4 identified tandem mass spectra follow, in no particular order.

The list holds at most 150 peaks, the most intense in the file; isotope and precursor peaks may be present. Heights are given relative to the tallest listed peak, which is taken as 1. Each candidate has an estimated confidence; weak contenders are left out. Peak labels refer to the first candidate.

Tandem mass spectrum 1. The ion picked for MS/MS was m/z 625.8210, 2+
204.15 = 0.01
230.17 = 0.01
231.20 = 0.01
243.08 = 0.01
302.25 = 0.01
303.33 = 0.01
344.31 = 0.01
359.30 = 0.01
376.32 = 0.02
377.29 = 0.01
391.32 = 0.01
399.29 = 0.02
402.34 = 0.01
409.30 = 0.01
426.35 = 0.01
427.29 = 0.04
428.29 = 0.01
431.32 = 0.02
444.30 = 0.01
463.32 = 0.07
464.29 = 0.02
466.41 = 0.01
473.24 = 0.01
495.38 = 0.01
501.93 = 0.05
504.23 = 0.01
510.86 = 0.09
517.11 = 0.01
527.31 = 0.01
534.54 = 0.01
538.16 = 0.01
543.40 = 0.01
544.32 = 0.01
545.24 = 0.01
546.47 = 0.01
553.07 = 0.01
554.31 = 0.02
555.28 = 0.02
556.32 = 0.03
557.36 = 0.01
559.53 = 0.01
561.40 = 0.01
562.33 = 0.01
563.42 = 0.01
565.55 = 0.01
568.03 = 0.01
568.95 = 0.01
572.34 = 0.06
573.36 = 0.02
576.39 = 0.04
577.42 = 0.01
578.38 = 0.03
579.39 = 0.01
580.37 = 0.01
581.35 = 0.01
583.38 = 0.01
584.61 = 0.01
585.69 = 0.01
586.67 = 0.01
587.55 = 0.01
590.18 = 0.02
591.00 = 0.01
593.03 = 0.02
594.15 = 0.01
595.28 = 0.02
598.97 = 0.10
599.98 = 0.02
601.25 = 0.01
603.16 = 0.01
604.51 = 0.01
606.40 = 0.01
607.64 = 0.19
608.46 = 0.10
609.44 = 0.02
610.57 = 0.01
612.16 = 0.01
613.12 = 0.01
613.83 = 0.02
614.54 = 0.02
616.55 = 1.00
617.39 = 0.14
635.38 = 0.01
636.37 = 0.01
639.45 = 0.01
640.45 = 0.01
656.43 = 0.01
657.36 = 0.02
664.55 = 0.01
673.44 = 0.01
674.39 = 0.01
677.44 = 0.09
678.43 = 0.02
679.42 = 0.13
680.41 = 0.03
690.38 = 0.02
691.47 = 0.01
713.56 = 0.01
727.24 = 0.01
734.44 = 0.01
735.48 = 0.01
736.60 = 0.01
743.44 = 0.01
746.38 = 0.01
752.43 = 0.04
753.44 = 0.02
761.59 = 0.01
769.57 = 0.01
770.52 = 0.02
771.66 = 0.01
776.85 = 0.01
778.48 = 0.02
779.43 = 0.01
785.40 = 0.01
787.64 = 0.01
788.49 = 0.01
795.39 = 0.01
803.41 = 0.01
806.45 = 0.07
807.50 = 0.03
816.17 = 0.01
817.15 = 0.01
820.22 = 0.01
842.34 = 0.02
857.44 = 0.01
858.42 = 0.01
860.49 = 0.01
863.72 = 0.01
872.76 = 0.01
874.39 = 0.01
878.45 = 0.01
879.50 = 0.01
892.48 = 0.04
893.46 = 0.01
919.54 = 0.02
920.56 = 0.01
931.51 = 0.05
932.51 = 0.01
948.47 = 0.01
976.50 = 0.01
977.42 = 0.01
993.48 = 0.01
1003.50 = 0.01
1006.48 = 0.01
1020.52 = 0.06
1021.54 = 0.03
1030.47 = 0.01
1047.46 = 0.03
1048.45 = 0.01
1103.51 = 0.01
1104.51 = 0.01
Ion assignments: 431.32 (y4), 578.38 (y5), 679.42 (y6), 778.48 (y7), 892.48 (y8), 1020.52 (y9), 510.86 (y9 2+), 572.34 (b5), 1047.46 (b9), 501.93 (y9-H2O 2+), 555.28 (b5-NH3), 931.51 (b8-NH3), 616.55 (precursor-H2O 2+), 573.36 (b5 isotope), 579.39 (y5 isotope), 680.41 (y6 isotope), 779.43 (y7 isotope), 893.46 (y8 isotope), 932.51 (b8-NH3 isotope), 1021.54 (y9 isotope), 1048.45 (b9 isotope)
Best candidate: TEQNVTFQVGK
P(correct): 99%
Theoretical neutral mass: 1249.6303 Da
Precursor mass error: -2.3 ppm
Intensity explained: 44%
From protein: ABC-type glutathione-S-conjugate transporter (CGI_10008106, K1PDM7)
Residues: 262-272

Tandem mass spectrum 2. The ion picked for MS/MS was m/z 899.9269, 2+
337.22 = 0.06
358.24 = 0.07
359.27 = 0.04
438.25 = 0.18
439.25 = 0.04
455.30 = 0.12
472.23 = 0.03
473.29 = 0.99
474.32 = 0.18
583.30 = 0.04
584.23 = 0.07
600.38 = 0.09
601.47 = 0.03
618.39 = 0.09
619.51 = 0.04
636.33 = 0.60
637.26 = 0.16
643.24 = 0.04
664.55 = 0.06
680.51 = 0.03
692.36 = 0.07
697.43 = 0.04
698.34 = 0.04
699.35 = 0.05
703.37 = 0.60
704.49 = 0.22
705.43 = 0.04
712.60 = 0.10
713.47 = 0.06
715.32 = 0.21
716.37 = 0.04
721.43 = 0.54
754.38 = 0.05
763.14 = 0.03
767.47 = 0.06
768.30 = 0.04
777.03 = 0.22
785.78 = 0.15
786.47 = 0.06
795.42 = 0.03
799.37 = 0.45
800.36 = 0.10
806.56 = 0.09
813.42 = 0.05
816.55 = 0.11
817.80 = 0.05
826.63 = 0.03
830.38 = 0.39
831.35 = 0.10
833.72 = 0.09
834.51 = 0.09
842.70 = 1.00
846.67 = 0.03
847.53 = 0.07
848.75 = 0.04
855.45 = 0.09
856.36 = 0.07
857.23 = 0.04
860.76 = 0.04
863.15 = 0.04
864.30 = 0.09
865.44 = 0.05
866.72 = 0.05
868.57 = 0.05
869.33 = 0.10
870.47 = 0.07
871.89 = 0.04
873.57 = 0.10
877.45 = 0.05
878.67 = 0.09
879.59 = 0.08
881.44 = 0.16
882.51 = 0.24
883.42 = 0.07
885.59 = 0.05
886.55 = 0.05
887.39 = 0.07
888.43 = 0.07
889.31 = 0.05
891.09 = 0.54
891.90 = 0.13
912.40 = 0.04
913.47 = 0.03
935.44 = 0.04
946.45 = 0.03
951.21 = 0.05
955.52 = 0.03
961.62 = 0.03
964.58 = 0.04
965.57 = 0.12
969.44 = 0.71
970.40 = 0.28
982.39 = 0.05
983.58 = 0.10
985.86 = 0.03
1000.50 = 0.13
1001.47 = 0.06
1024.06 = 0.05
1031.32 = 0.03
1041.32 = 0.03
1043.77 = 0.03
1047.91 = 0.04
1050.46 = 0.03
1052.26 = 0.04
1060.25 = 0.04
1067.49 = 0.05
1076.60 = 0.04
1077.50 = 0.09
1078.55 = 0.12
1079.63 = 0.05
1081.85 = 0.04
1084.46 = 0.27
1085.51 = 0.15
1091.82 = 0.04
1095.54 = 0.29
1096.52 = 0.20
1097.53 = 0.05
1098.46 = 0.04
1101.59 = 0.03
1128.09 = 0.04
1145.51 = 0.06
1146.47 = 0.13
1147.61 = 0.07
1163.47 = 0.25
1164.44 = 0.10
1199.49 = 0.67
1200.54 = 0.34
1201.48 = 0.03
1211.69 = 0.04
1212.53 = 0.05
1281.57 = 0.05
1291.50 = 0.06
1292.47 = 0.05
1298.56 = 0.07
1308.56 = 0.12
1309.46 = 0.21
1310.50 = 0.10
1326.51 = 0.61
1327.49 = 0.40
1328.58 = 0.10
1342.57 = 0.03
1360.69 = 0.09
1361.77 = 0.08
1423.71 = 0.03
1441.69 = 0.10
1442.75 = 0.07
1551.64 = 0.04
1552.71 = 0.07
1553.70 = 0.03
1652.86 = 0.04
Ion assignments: 473.29 (y4), 636.33 (y5), 799.37 (y6), 912.40 (y7), 969.44 (y8), 1084.46 (y9), 1199.49 (y10), 1441.69 (y12), 721.43 (y12 2+), 785.78 (y13 2+), 842.70 (y14 2+), 472.23 (b4), 715.32 (b6), 830.38 (b7), 887.39 (b8), 1000.50 (b9), 1163.47 (b10), 1326.51 (b11), 1551.64 (b13), 1067.49 (y9-NH3), 1552.71 (y13-H2O), 583.30 (b5-NH3), 869.33 (b8-H2O), 982.39 (b9-H2O), 1145.51 (b10-H2O), 1146.47 (b10-NH3), 1308.56 (b11-H2O), 1309.46 (b11-NH3), 1298.56 (a11), 455.30 (y4-H2O or b4-NH3), 600.38 (b5 or y10 2+), 891.09 (precursor-H2O 2+), 474.32 (y4 isotope), 637.26 (y5 isotope), 716.37 (b6 isotope), 800.36 (y6 isotope), 831.35 (b7 isotope), 970.40 (y8 isotope), 1001.47 (b9 isotope), 1085.51 (y9 isotope), 1147.61 (b10-NH3 isotope), 1164.44 (b10 isotope), 1200.54 (y10 isotope), 1310.50 (b11-NH3 isotope), 1442.75 (y12 isotope)
Best candidate: DLENKDDGLYYPQTK
P(correct): 99%
Theoretical neutral mass: 1797.8421 Da
Precursor mass error: -1.6 ppm
Intensity explained: 58%

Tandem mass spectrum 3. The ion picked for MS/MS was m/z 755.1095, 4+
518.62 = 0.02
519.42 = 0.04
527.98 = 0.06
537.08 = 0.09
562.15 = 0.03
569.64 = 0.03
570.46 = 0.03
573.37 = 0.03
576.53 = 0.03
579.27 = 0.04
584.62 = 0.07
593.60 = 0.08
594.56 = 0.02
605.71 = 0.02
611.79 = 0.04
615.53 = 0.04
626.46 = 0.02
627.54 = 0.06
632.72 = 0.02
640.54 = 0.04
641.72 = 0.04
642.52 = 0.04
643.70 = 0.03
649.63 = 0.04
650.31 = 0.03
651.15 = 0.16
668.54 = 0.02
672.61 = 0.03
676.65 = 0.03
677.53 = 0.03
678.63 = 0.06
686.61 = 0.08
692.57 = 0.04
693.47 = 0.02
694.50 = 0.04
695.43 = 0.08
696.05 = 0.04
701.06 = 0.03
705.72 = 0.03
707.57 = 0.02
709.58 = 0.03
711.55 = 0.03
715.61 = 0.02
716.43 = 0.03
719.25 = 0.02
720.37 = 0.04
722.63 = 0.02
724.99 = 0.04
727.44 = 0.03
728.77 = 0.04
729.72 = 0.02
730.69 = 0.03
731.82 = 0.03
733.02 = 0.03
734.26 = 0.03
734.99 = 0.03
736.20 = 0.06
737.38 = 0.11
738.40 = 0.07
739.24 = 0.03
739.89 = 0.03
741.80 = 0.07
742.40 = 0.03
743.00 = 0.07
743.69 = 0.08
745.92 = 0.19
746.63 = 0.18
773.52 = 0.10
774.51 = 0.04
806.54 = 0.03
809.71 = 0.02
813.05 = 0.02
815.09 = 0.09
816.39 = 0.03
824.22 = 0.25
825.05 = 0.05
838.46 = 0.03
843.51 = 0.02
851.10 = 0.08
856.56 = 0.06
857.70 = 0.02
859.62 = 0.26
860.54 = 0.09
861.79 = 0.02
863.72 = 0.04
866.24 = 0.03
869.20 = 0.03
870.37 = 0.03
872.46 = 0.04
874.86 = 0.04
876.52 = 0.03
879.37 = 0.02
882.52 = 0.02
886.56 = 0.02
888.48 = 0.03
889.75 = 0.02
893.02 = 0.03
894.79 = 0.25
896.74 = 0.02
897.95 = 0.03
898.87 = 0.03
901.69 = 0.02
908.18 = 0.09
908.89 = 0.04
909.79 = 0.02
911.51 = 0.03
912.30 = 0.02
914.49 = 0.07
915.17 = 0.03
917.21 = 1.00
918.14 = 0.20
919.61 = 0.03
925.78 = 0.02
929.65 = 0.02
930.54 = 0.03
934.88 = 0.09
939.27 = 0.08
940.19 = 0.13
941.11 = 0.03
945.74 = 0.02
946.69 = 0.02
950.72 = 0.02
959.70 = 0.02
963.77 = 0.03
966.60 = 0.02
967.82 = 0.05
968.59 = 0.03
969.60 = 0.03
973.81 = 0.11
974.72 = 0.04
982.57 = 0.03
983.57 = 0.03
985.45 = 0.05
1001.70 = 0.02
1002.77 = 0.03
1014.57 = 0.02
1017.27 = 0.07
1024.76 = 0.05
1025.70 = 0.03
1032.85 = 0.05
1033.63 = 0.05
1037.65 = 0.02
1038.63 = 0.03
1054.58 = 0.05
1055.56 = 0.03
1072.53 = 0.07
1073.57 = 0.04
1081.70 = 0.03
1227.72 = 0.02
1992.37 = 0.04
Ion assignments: 695.43 (y11 2+), 824.22 (y13 2+), 859.62 (y14 2+), 917.21 (y15 2+), 973.81 (y16 2+), 626.46 (b5), 727.44 (b6), 856.56 (b7), 985.45 (b8), 1072.53 (b9), 537.08 (b9 2+), 651.15 (b11 2+), 894.79 (b15 2+), 908.18 (y15-H2O 2+), 815.09 (b14 2+ or y13-H2O 2+), 857.70 (b7 isotope), 1073.57 (b9 isotope)
Best candidate: LYLHVTEESLDAEQC[Carbamidomethyl]DTLETLHSWK
P(correct): 99%
Theoretical neutral mass: 3016.4124 Da
Precursor mass error: -1.2 ppm
Intensity explained: 33%

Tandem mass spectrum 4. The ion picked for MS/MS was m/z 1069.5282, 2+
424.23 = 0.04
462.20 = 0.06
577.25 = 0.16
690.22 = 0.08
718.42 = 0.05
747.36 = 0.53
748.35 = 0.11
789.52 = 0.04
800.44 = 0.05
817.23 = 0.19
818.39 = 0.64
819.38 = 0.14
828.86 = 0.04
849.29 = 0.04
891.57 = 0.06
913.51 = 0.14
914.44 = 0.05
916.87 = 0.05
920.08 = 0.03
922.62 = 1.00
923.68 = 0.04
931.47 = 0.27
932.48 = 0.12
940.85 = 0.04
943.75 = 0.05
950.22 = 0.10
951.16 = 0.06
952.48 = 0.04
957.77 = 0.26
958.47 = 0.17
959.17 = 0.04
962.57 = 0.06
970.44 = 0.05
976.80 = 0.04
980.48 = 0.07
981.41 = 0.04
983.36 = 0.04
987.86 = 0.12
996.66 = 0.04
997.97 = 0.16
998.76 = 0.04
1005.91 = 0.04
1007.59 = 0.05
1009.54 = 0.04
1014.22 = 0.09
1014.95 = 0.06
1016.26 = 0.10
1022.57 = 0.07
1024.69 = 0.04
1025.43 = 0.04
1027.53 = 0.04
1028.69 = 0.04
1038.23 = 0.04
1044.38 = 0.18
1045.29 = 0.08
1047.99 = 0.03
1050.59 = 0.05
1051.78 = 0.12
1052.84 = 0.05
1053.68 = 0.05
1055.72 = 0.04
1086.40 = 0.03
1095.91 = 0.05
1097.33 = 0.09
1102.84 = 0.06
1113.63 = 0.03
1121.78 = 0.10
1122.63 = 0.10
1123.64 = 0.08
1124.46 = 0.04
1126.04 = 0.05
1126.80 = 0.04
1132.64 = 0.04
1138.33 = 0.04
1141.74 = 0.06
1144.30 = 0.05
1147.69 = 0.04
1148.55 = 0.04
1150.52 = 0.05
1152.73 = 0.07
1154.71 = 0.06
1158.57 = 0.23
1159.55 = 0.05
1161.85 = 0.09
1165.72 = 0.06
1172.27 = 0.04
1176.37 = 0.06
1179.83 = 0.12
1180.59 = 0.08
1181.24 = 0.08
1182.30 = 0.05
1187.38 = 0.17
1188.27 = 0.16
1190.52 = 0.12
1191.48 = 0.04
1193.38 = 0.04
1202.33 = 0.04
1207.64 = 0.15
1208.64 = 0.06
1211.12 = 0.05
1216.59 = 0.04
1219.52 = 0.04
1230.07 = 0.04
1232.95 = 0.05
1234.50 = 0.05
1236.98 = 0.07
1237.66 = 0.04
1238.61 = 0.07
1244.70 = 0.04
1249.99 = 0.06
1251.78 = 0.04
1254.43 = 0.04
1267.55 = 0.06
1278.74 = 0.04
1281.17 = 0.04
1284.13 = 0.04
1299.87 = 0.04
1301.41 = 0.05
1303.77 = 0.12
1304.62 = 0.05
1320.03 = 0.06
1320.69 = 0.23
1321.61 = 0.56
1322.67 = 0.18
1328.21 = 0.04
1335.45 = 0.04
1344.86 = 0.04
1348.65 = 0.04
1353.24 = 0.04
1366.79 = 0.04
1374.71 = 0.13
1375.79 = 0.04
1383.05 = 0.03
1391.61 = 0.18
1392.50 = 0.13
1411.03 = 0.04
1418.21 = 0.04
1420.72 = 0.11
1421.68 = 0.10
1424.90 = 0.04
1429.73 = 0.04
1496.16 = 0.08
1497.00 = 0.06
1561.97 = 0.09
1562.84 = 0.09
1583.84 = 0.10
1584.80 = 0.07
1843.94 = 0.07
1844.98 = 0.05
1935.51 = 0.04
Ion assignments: 462.20 (y4), 577.25 (y5), 747.36 (y7), 818.39 (y8), 931.47 (y9), 1158.57 (y11), 1321.61 (y12), 1420.72 (y13), 1583.84 (y14), 1843.94 (y16), 922.62 (y16 2+), 718.42 (b5), 980.48 (b7), 1207.64 (b9), 1320.69 (b10), 1391.61 (b11), 1027.53 (y10-NH3), 1190.52 (b9-NH3), 1374.71 (b11-NH3), 952.48 (a7), 690.22 (y6 or a5), 913.51 (y9-H2O or y16-H2O 2+), 748.35 (y7 isotope), 819.38 (y8 isotope), 932.48 (y9 isotope), 981.41 (b7 isotope), 1159.55 (y11 isotope), 1191.48 (b9-NH3 isotope), 1208.64 (b9 isotope), 1322.67 (y12 isotope), 1375.79 (b11-NH3 isotope), 1392.50 (b11 isotope), 1421.68 (y13 isotope), 1584.80 (y14 isotope), 1844.98 (y16 isotope)
Best candidate: FFPYYVYNLIAGLDEEGK
P(correct): 99%
Theoretical neutral mass: 2137.0408 Da
Precursor mass error: +0.5 ppm
Intensity explained: 46%

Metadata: The sample was taken from Magallana gigas. Proteins were digested with trypsin. Fragment masses are of low resolution, good to about 0.5 m/z.